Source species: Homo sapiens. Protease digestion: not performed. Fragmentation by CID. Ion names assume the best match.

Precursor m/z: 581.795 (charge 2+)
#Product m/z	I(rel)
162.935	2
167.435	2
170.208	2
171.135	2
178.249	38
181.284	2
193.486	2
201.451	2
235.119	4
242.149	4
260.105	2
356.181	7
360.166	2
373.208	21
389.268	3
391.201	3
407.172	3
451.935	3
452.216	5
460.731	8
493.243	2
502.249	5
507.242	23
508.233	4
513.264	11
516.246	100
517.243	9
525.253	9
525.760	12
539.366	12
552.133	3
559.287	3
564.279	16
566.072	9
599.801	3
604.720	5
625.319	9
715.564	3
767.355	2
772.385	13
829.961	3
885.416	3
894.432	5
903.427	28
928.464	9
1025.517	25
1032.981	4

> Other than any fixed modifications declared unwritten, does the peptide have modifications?
No, nothing to report.

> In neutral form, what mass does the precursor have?
It is 1161.575 Da, since (m/z − 1.00728) × 2 gives that value.

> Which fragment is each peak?
ion	m/z
b2	235.119
y2-H2O	242.149
int MQ	260.105
b3-H2O	373.208
y3	391.201
int FMQ	407.172
b7^2	452.216
b8-H2O^2	507.242
y8^2	513.264
b8^2	516.246
b5	625.319
b6	772.385
b7-H2O	885.416
b7	903.427
y7	928.464
y8	1025.517

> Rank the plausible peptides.
  HPRAYFMQL [99%]

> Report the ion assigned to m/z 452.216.
mz=452.216; ion=b7^2; description=the first 7 residues (HPRAYFM), charge 2+

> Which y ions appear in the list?
y3, y7 and y8.

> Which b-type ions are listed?
b2, b5, b6, b7 and b8.

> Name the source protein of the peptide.
DNA-directed RNA polymerase III subunit RPC10 (POLR3K, Q9Y2Y1), residues 74 to 82.